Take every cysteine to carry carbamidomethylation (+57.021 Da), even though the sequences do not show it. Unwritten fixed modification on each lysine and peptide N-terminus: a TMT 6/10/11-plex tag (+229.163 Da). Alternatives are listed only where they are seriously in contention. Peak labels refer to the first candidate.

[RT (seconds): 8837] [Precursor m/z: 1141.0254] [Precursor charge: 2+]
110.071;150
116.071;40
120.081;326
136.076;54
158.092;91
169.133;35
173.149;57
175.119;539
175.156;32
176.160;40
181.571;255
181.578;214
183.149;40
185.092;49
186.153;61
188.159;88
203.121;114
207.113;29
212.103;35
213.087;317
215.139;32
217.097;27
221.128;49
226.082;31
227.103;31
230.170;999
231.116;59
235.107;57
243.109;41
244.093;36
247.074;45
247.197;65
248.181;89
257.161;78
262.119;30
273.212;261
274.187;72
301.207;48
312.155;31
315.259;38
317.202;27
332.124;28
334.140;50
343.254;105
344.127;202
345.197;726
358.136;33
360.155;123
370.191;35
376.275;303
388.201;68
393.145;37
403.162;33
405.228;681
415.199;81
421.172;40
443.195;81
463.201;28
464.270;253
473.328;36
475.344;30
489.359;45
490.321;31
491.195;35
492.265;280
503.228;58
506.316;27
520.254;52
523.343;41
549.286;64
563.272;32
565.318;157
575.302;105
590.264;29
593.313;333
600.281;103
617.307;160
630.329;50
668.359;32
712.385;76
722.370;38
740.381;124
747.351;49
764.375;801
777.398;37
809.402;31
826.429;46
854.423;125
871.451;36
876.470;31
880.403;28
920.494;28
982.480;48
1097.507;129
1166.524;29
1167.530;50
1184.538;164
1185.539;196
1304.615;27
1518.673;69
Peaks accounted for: imm. F 120.08, y1-NH3 158.09, y1 175.12, int. PD-CO 185.09, int. MV-CO 203.12, int. SF-CO 207.11, int. PD 213.09, int. SF-H2O 217.10, whole tag 230.17, int. MV 231.12, int. SF 235.11, int. NQ 243.11, int. QD 244.09, int. DM 247.07, y2-NH3 257.16, int. FN 262.12, y2 274.19, a1 317.20, int. FAD 334.14, int. PDM 344.13, b1 345.20, int. NQD 358.14, int. DFP 360.16, y3-NH3 388.20, y3 405.23, int. DSFA 421.17, int. PDMV 443.20, a2 464.27, int. FPDM 491.20, b2 492.27, y4-NH3 503.23, y4 520.25, a3 565.32, b3-H2O 575.30, b3 593.31, y5-NH3 600.28, y5 617.31, a4 712.39, b4-H2O 722.37, b4 740.38, y6-NH3 747.35, y6 764.38, a5 826.43, b5 854.42, b6 982.48, b7 1097.51, b8-H2O 1166.52, b8 1184.54, b8 M+1 1185.54
Proposed peptide: DFTFNQDSFADFPDMVR
Reliability: 0.99
Modified residues: only the fixed ones | Error: +0.1 ppm | Source protein: Lysosomal alpha-glucosidase (Gaa, P70699) | Protein positions: 413-429 | Protein's organism: Mus musculus | Neutral mass: 2280.036 Da | Order not shown by the fragments: F9-D11

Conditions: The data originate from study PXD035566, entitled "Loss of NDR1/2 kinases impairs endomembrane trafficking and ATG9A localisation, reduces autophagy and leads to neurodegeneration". The sample material stems from Mus musculus. Hippocampus lysis, trypsin digestion, TMT 10-plex labelling, pooling, C18 cleanup, sequential TiO2/Fe-NTA phosphoenrichment (flow-through for total proteome), high-pH reversed-phase fractionation; DDA on Orbitrap Eclipse with HCD MS2 or SPS MS3. The sample: strain: C57BL/6J background; material: hippocampus; time: postnatal day 20; extract: total proteome (phospho-enrichment flow-through), high-pH reversed-phase fraction; tmt mix: 5 control and 5 Ndr1/2 double knockout hippocampi; fraction: high-pH fraction 4. The protease used was trypsin. Run on Orbitrap Eclipse, fragmented with HCD.